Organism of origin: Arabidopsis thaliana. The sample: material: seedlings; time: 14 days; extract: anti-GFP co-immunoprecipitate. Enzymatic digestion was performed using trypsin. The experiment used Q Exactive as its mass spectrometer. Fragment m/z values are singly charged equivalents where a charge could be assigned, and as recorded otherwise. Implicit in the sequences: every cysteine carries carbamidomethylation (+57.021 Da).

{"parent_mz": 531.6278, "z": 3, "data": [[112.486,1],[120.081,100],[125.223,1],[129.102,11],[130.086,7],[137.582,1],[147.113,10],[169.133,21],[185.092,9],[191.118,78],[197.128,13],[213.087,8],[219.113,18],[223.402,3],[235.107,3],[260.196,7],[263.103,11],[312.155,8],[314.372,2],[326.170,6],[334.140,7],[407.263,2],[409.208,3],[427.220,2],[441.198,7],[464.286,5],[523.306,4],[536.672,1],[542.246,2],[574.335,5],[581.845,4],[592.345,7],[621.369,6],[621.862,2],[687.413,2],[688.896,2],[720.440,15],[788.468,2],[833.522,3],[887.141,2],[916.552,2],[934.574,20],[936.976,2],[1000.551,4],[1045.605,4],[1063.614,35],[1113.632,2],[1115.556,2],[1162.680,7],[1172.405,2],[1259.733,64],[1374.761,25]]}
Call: AFDPVETIKQGFIK
Estimated confidence: near certain, 99%
Mods: none
Theoretical neutral mass: 1591.8610 Da
Error: +0.4 ppm
Assigned peaks: 147.113: y1, 260.196: y2, 407.263: y3, 464.286: y4, 592.345: y5, 720.440: y6, 833.522: y7, 934.574: y8, 1063.614: y9, 1162.680: y10, 581.845: y10 2+, 1259.733: y11, 1374.761: y12, 219.113: b2, 334.140: b3, 129.102: y1-H2O, 130.086: y1-NH3, 916.552: y8-H2O, 1045.605: y9-H2O, 523.306: y9-H2O 2+, 621.369: y11-H2O 2+, 621.862: y11-NH3 2+, 191.118: a2, 169.133: internal PV-CO, 185.092: internal DP-CO, 197.128: internal PV, 213.087: internal DP, 235.107: internal FD-CO, 263.103: internal FD, 312.155: internal DPV, 326.170: internal PVE, 427.220: internal PVET, 441.198: internal DPVE, 120.081: F immonium